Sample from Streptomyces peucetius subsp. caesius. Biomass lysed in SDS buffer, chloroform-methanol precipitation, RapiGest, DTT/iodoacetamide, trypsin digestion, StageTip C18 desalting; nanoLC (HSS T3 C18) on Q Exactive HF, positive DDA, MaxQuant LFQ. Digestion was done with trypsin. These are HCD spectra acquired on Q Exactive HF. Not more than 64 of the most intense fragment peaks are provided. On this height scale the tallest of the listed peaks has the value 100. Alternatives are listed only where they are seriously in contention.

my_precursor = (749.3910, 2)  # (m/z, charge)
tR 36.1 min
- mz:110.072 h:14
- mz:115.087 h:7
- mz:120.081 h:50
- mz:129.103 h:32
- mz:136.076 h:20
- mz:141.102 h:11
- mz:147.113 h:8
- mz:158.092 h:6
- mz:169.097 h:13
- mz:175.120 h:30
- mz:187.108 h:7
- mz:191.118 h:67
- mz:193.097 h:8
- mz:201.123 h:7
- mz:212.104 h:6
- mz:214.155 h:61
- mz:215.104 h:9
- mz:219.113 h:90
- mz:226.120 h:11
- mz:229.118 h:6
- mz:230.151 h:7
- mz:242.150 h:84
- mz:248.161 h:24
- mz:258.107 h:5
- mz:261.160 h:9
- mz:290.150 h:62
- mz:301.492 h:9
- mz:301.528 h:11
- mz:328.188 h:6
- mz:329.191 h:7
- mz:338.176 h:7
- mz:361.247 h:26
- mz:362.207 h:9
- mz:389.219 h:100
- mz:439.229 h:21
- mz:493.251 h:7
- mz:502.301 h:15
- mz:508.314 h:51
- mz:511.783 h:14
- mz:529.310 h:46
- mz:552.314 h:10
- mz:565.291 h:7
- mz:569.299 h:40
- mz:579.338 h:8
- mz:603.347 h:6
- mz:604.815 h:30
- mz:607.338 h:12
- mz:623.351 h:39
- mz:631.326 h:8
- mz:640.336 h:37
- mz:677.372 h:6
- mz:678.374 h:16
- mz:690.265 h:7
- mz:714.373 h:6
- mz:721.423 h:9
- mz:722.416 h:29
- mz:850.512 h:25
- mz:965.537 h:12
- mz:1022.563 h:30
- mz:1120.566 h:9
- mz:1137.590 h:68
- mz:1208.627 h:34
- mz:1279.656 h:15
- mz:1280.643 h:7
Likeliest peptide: AFAAN[+0.9840]GDKVAITYR - 99%
PTMs: deamidation on N5 | Chemical formula: C67H104N18O21 | Monoisotopic mass: 1496.7623 Da | Mass error: +3.4 ppm | Bonds covered: 11 of 13
Peaks accounted for: 219.11 [b2]; 1137.59 [y10]; 191.12 [a2]; 290.15 [b3]; 120.08 [imm F]; 569.30 [y10++]; 623.35 [y5]; 640.34 [y12++]; 1208.63 [y11]; 1022.56 [y9]; 175.12 [y1]; 604.82 [y11++]; 722.42 [y6]; 850.51 [y7]; 439.23 [y3]; 136.08 [imm Y]; 1279.66 [y12]; 511.78 [y9++]; 965.54 [y8]; 552.31 [y4]; 1120.57 [y10-NH3]; 631.33 [y12-H2O++]; 158.09 [y1-NH3]; 258.11 [int(AAN[+0.9840])]